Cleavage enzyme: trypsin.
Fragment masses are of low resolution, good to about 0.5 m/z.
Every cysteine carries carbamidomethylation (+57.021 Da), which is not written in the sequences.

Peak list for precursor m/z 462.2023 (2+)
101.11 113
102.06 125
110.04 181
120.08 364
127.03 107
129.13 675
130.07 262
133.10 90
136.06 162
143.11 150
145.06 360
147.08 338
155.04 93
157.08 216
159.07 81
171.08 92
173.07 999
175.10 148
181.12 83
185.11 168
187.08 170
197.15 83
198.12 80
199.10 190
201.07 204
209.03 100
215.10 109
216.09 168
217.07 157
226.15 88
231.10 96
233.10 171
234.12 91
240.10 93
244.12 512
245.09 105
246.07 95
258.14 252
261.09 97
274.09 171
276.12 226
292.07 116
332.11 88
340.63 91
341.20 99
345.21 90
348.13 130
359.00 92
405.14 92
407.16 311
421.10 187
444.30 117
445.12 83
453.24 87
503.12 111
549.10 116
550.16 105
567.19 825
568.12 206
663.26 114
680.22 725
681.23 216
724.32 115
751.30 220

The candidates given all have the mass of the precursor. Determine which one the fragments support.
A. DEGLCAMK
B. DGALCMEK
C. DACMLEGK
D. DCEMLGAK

Candidate B. b and y ions matched: 4 for A, 10 for B, 3 for C and 3 for D.

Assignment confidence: 0.99
Ions assigned: b2 at 173.07, y4 at 567.19, y5 at 680.22, y1-H2O at 129.13, b3 at 244.12, a2 at 145.06, y1 at 147.08, y3 at 407.16, y2-H2O at 258.14, y2 at 276.12, y6 at 751.30, y5 iso1 at 681.23, y4 iso1 at 568.12, a3 at 216.09, y5-NH3 at 663.26, b2-H2O at 155.04, y5^2 at 340.63, p-H2O^2 at 453.24